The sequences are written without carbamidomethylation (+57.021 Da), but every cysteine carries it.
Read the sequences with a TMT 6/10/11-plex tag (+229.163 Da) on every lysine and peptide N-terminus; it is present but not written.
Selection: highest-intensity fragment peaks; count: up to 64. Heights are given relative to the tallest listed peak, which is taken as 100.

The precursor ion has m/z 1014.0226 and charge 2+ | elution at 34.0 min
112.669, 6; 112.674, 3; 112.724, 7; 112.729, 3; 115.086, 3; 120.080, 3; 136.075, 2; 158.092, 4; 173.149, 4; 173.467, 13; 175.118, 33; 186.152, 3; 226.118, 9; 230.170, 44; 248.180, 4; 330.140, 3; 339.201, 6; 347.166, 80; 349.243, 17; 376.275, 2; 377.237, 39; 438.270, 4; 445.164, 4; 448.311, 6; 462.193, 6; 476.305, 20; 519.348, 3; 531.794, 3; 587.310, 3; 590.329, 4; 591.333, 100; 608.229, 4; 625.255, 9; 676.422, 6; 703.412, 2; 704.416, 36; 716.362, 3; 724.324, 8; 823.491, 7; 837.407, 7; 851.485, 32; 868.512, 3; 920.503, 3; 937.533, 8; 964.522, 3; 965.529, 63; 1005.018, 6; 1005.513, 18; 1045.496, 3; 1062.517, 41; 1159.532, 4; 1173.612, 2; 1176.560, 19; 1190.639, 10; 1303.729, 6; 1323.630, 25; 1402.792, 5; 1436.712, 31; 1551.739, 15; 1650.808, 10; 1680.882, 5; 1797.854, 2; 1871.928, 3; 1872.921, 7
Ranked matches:
#1 FVDIFNPQLVYDGDR - secure
Chemical formula: C91[13C]4H140N21[15N]O27
Calculated mass: 2026.0363 Da
Matched intensity: 90%
Bond coverage: 12 of 14
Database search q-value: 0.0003
Protein match: alpha-glucosidase (CTHT_0031850, G0S4V9)
Measured neutral mass: 2026.031 Da
Residues whose order the peaks leave open: P7-Q8, G13-D14
Labelled peaks: {"b3": 591.333, "y3": 347.166, "b6": 965.529, "tag ion": 230.170, "y9": 1062.517, "b1": 377.237, "b4": 704.416, "y1": 175.118, "b5": 851.485, "y12": 1436.712, "y11": 1323.630, "b2": 476.305, "y10": 1176.560, "prec-NH3 2+": 1005.513, "a1": 349.243, "y13": 1551.739, "y14": 1650.808, "b8": 1190.639, "internal-PQ": 226.118, "y5": 625.255, "y6": 724.324, "a6": 937.533, "a5": 823.491, "y7": 837.407, "internal-PQL": 339.201, "prec-H2O 2+": 1005.018, "a4": 676.422, "a2": 448.311, "b9": 1303.729, "y4": 462.193, "b10": 1402.792, "b12": 1680.882, "y10-NH3": 1159.532, "y4-NH3": 445.164, "y5-NH3": 608.229, "internal-PQLV": 438.270, "y1-NH3": 158.092, "y9-NH3": 1045.496, "internal-PQLVYD": 716.362, "immonium F": 120.080, "y3-NH3": 330.140, "immonium Y": 136.075, "b8-NH3": 1173.612}

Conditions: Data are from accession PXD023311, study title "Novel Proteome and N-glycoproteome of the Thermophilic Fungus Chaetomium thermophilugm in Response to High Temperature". Sampled organism(s): Thermochaetoides thermophila. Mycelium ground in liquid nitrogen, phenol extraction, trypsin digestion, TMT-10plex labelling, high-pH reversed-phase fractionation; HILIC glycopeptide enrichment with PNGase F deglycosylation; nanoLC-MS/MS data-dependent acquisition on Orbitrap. Experimental condition: strain: CGMCC 3.17990; material: mycelium; medium: CCM medium; time: 3 days growth; temperature: 30, 50 and 55 °C mixed in one TMT set; fraction: 6. The sample was digested using trypsin. Measured on Q Exactive Plus (HCD).